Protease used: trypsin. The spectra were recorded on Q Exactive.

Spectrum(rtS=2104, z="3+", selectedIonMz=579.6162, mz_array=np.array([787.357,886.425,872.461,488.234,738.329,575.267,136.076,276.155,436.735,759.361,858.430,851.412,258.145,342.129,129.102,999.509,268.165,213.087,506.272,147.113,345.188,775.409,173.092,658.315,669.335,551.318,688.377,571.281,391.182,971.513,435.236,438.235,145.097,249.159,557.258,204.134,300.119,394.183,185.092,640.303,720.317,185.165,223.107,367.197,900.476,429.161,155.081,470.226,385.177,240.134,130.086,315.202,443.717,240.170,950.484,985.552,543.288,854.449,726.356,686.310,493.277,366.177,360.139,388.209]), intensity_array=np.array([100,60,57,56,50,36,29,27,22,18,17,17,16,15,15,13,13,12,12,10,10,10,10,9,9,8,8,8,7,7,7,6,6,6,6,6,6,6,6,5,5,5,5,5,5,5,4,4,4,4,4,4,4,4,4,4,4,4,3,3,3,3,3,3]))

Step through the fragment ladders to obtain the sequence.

A neutral mass of 1735.827 Da follows from the precursor at m/z 579.6162 with charge 3+.

y series, C-terminal end first, starting from the mass of water plus a proton (19.018):
y1 147.113: +128.095 = K
y2 276.155: +129.042 = E
y3 391.182: +115.027 = D
y4 488.234: +97.052 = P
y5 575.267: +87.033 = S
y6 738.329: +163.062 = Y
y7 851.412: +113.083 = L/I
y8 950.484: +99.072 = V
MH+ exceeds the last y ion by 786.35, corresponding to residues not identified by this step

b series (read from the N-terminus; start 1.007, a proton):
b? 345.188: +344.181 = residues not identified by this step
b? 571.281: +226.093 = maybe E + P; order not shown
b? 658.315: +87.034 = S
b? 787.357: +129.042 = E
b? 886.425: +99.068 = V
b? 999.509: +113.084 = L/I

Together the steps give [344.181][226.093]SEVLYSPDEK, with each open stretch written as its mass. L is written for L/I.

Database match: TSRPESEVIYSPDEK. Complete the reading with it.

344.181: TSR, 344.181 by calculation
226.093: PE, 226.095 by calculation
Total: 1735.826 Da calculated, 1735.827 Da from the precursor.

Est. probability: 99%
Peak annotations: 129.10: y1-H2O; 130.09: y1-NH3; 136.08: imm(Y); 147.11: y1; 185.09: int. SP; 213.09: int. PD; 258.15: y2-H2O; 276.16: y2; 300.12: int. SPD; 342.13: int. PDE; 345.19: b3; 385.18: b7-H2O 2+; 391.18: y3; 394.18: b7 2+; 429.16: int. SPDE; 443.72: b8 2+; 470.23: y4-H2O; 488.23: y4; 543.29: a5; 557.26: y5-H2O; 571.28: b5; 575.27: y5; 640.30: b6-H2O; 658.32: b6; 720.32: y6-H2O; 738.33: y6; 759.36: a7; 787.36: b7; 851.41: y7; 858.43: a8; 886.43: b8; 950.48: y8; 971.51: a9; 999.51: b9